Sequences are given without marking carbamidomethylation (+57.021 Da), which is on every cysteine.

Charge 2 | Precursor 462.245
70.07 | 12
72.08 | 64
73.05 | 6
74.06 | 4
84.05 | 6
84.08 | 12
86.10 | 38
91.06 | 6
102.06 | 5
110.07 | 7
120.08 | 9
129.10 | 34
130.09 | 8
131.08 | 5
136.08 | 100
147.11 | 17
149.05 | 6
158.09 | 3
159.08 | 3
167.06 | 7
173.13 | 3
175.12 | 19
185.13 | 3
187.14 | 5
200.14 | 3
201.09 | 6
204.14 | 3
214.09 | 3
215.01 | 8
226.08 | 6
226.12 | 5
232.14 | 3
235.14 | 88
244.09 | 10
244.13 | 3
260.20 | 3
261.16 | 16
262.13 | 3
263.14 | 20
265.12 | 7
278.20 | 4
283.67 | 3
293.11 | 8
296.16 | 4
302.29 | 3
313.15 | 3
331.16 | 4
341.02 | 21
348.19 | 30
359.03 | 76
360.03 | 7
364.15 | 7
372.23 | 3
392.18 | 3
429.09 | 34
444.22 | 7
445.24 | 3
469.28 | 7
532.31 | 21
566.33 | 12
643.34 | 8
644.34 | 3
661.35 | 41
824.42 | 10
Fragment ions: 147.11 = y(1) | 261.16 = y(2) | 348.19 = y(3) | 532.31 = y(5) | 661.35 = y(6) | 824.42 = y(7) | 263.14 = b(2) | 392.18 = b(3) | 129.10 = y(1)-H2O | 130.09 = y(1)-NH3 | 244.13 = y(2)-NH3 | 331.16 = y(3)-NH3 | 643.34 = y(6)-H2O | 235.14 = a(2) | 185.13 = int. AL | 201.09 = int. EA | 265.12 = int. YE-CO | 293.11 = int. YE | 364.15 = int. YEA | 72.08 = Imm-V | 84.05 = Imm-E-H2O | 84.08 = Imm-K-NH3 | 86.10 = Imm-L/I | 102.06 = Imm-E | 136.08 = Imm-Y
Matches:
1. VYEALSNK (prob. 99%)
Mods: none
Molecular formula: C41H66N10O14
Bonds covered: 6 of 7
Source protein: ENTH domain-containing protein (Esi_0080_0032, D7G799)
Protein positions: 65-72
Taxon: Ectocarpus siliculosus
Precursor neutral mass: 922.475 Da

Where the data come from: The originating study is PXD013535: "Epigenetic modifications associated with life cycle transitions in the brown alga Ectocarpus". The sample originates from Ectocarpus siliculosus. Sample conditions: strain: Ec32; material: histones from isolated nuclei; extract: acid-extracted histones, SDS-PAGE gel band, protease digest. Enzymatic digestion was performed using trypsin. Fragmentation was carried out by HCD, with Q Exactive HF-X as the instrument.